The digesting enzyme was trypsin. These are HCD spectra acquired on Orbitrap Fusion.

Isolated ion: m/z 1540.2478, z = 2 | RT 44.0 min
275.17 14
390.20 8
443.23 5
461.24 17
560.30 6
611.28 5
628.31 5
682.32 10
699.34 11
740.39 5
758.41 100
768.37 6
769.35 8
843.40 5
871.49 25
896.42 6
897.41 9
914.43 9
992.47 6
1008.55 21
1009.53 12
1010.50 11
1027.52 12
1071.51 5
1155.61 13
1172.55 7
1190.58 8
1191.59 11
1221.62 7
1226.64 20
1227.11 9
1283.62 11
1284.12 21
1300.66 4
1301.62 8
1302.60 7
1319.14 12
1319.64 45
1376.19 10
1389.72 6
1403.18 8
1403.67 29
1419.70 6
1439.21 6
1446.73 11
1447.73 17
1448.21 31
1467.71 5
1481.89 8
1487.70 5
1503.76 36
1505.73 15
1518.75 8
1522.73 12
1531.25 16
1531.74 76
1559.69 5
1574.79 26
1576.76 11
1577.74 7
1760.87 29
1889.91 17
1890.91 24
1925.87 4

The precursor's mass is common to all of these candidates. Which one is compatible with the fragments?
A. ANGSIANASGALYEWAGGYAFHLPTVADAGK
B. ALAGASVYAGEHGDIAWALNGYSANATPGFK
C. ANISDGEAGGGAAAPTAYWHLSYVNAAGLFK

Selected: A, ANGSIANASGALYEWAGGYAFHLPTVADAGK.

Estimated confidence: almost certain
Peak labels: 275.17 is y3, 390.20 is y4, 443.23 is b5, 461.24 is y5, 560.30 is y6, 611.28 is b7-NH3, 628.31 is b7, 682.32 is b8-NH3, 699.34 is b8, 740.39 is y8-H2O, 758.41 is y8, 768.37 is b9-H2O, 769.35 is b9-NH3, 843.40 is b10, 871.49 is y9, 896.42 is b11-H2O, 897.41 is b11-NH3, 914.43 is b11, 1008.55 is y10, 1010.50 is b12-NH3, 1027.52 is b12, 1155.61 is y11, 1172.55 is b13-H2O, 1190.58 is b13, 1191.59 is b13 M+1, 1226.64 is y12, 1283.62 is y25++, 1284.12 is y25++ M+1, 1301.62 is b14-H2O, 1302.60 is b14-NH3, 1319.14 is y26++, 1319.64 is b14, 1389.72 is y13, 1403.18 is b28++, 1439.21 is y29-NH3++, 1446.73 is y14, 1447.73 is y29++, 1487.70 is b15-H2O, 1503.76 is y15, 1531.25 is precursor-H2O++, 1531.74 is precursor-NH3++, 1559.69 is b16-NH3, 1574.79 is y16, 1576.76 is b16, 1760.87 is y17, 1889.91 is y18, 1890.91 is y18 M+1